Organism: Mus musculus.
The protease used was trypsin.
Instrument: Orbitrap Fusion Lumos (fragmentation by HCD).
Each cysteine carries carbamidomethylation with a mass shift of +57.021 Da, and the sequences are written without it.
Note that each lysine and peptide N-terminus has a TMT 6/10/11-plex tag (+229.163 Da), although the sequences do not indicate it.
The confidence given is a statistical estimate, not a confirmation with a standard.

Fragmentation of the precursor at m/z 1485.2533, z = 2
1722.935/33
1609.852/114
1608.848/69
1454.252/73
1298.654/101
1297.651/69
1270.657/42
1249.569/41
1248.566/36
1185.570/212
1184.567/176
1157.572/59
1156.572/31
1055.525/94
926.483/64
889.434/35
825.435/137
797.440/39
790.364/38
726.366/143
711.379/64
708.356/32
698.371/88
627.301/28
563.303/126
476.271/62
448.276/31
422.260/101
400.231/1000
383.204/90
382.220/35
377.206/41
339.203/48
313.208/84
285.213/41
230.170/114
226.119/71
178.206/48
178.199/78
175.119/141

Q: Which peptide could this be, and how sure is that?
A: M[Oxidation]YSYVTEELPQLINANFPVDPQR [0.99]

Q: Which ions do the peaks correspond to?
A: y1 175.12 | internal PQ 226.12 | whole tag 230.17 | internal LPQ 339.20 | b1 377.21 | y3-H2O 382.22 | y3-NH3 383.20 | y3 400.23 | b2-CH4SO 476.27 | b3-CH4SO 563.30 | b3 627.30 | y6 711.38 | b4-CH4SO 726.37 | b4 790.36 | b5-CH4SO 825.44 | b5 889.43 | b6-CH4SO 926.48 | b7-CH4SO 1055.53 | y10 1157.57 | b8-CH4SO 1184.57 | b8-CH4SO isotope 1185.57 | b8 1248.57 | b8 isotope 1249.57 | y11 1270.66 | b9-CH4SO 1297.65 | b9-CH4SO isotope 1298.65 | y14 1608.85 | y14 isotope 1609.85

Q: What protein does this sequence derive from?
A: S-formylglutathione hydrolase (Esd, Q9R0P3), residues 120 to 142.

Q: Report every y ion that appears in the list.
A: y1, y3, y6, y10, y11 and y14.

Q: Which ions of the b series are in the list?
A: b1, b3, b4, b5 and b8.